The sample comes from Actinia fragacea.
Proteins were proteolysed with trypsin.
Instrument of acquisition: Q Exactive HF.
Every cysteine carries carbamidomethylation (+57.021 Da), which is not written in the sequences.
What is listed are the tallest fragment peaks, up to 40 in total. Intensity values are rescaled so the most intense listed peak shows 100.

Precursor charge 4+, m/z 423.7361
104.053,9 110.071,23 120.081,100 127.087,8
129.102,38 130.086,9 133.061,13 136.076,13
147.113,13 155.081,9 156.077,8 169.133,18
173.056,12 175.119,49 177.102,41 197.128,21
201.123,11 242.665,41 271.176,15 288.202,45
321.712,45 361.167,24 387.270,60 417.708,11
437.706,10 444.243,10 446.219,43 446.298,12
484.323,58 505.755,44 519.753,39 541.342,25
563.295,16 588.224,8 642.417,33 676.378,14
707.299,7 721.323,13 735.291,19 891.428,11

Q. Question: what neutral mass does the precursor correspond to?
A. Neutral mass = 4 × (m/z − 1.00728) = 1690.915 Da.

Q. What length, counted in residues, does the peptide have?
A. A total of 15 residues.

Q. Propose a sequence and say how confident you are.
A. KDQPDHLGFLGPVIR
Certainty: 99%

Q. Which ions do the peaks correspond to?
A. 110.071 -> immonium H, 120.081 -> immonium F, 127.087 -> internal-GP-CO, 155.081 -> internal-GP, 169.133 -> internal-PV-CO, 175.119 -> y1, 197.128 -> internal-PV, 242.665 -> y4(2+), 271.176 -> y5(2+), 288.202 -> y2, 361.167 -> b6(2+), 387.270 -> y3, 417.708 -> b7(2+), 437.706 -> b8-NH3(2+), 446.219 -> b8(2+), 484.323 -> y4, 519.753 -> b9(2+), 541.342 -> y5, 721.323 -> b6, 891.428 -> b8

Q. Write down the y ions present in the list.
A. y1, y2, y3, y4 and y5.